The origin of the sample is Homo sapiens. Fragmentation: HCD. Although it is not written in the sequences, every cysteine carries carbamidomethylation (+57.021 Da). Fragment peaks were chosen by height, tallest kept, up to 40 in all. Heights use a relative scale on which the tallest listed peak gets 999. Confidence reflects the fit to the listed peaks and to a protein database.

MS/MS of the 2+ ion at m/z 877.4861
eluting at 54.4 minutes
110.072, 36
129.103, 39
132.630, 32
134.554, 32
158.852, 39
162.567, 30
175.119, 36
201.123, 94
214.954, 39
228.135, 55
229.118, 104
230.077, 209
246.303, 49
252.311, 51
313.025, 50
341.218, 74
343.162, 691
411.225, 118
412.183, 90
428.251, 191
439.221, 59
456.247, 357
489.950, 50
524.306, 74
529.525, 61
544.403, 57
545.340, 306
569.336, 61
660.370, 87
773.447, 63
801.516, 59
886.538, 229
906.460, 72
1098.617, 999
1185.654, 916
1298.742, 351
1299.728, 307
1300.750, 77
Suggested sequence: IDNLLSPDLIDGVLTR (confidence 99%)
PTMs: none
Bonds covered: 10 of 15
Taxon: Homo sapiens
Fragment matches: 175.119 y1; 545.340 y5; 660.370 y6; 773.447 y7; 886.538 y8; 1098.617 y10; 1185.654 y11; 1298.742 y12; 229.118 b2; 343.162 b3; 456.247 b4; 569.336 b5; 439.221 b4-NH3; 201.123 a2; 428.251 a4; 228.135 internal-NL; 230.077 internal-DN; 341.218 internal-NLL